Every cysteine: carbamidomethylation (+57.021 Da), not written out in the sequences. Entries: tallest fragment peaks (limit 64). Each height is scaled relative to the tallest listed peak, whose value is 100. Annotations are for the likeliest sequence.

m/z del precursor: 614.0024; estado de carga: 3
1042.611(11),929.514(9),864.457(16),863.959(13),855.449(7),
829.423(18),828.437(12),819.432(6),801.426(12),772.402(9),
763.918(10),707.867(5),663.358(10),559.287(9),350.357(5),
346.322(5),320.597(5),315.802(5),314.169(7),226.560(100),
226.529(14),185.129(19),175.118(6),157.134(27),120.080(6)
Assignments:
y1 +R	175.118
y5	559.287
y7 +EI	801.426
y8 +K	929.514
y9 +L	1042.611
y13^2	763.918
y14^2 +E	828.437
y15^2 +A	863.959
b2 +IA	185.129
b3 +E	314.169
y14-H2O^2	819.432
y15-NH3^2	855.449
a2	157.134
y15^2 M+1	864.457
Peptide: IAELENQLKEIQNAAR
Est. probability: 0.99
Close rivals: nothing close
Mods: none | Elemental formula: C78H134N24O27 | Theoretical neutral mass: 1838.9850 Da | From protein: Protein GrpE (grpE, A0A7V4CLI5) | Residues: 52-67 | Observed mass: 1838.985 Da

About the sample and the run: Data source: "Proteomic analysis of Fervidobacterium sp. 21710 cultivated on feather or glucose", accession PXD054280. The study asks which enzymes the thermophilic anaerobic bacterium Fervidobacterium sp. 21710 uses to degrade chicken feather keratin. Cells were grown with feather or glucose as sole carbon source, and both the cellular proteome and the exoproteome were analysed by label-free shotgun proteomics and compared between feather and glucose cultures. The sample: organism: Fervidobacterium sp; strain: DSM 21710; genome: CP126500. The digesting enzyme was trypsin. Spectrometer: Orbitrap Exploris 480.